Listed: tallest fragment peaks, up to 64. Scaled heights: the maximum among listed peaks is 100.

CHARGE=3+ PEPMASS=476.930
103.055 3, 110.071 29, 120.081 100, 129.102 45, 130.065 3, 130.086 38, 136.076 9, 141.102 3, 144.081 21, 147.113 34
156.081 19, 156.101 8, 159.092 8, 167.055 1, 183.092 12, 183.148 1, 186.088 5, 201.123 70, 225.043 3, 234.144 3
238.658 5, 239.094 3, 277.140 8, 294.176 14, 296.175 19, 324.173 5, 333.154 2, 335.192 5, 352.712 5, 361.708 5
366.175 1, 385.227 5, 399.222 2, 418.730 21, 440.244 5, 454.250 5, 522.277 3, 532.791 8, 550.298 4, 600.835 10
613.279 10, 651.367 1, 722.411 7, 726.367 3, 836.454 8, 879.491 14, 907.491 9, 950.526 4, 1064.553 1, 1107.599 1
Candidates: {"DIHRPIFANAFK": "high, 99%"}
Share of listed intensity explained: 66%; Backbone bonds with an ion: 8 of 11; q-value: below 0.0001; Precursor neutral mass: 1427.768 Da
Peak identities: immonium H = 110.07; immonium F = 120.08; y_1-H2O = 129.10; y_1-NH3 = 130.09; y_1 = 147.11; internal-AN = 186.09; a_2 = 201.12; y_2 = 294.18; internal-FAN = 333.15; b_3 = 366.18; b_7(2+) = 440.24; y_8(2+) = 454.25; b_4 = 522.28; b_9(2+) = 532.79; y_5 = 550.30; y_10(2+) = 600.84; b_7 = 879.49; y_8 = 907.49; b_8 = 950.53; b_9 = 1064.55

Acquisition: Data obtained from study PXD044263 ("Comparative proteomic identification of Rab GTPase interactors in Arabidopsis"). Organism of origin: Arabidopsis thaliana. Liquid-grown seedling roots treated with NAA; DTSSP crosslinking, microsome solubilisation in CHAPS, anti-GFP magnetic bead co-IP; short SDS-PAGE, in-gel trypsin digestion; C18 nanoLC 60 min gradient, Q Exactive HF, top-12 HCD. The peptides come from proteins digested with trypsin.